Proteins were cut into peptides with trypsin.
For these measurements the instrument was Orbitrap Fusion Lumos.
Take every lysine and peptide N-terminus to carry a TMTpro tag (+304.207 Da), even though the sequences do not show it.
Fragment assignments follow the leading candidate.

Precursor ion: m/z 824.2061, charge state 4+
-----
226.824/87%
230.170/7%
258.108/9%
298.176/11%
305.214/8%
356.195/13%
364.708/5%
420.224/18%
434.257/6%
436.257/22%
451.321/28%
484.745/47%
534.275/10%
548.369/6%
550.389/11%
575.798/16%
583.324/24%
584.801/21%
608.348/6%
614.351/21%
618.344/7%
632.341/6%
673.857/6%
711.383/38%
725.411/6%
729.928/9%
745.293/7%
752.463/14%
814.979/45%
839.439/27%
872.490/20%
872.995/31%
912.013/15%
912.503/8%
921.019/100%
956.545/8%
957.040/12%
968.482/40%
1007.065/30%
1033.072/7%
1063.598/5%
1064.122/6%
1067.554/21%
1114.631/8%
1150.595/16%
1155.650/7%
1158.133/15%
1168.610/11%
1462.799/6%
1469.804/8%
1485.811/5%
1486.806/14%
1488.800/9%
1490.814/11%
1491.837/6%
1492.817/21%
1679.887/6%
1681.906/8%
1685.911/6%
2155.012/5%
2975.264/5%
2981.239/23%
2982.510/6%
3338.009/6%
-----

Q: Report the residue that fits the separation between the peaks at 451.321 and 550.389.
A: The gap comes to 99.068. The residue that fits is valine (V), residue mass 99.068.

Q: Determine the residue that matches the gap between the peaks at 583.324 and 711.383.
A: The spacing comes out at 128.059. That corresponds to glutamine (Q), residue mass 128.059.

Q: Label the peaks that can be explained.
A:
451.32,y1 +K
550.39,y2 +V
729.93,y10++
814.98,y12++ +GL
872.49,y13++ +N[Deamidated]
921.02,y14++ +P
614.35,y14+++
956.55,y15++ +A
1007.07,y16++ +T
1063.60,y17++ +I
436.26,b1 +M
583.32,b2 +F
711.38,b3 +Q
839.44,b4 +Q
968.48,b5 +E
1067.55,b6 +V
1168.61,b7 +T
912.01,y14-H2O++
912.50,y14-NH3++
1150.60,b7-H2O
258.11,int. QE
305.21,whole tag
873.00,y13++ iso1
957.04,y15++ iso1

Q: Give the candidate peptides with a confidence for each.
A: MFQQEVTITAPN[Deamidated]GLHTRPAAQFVK (prob. 99%)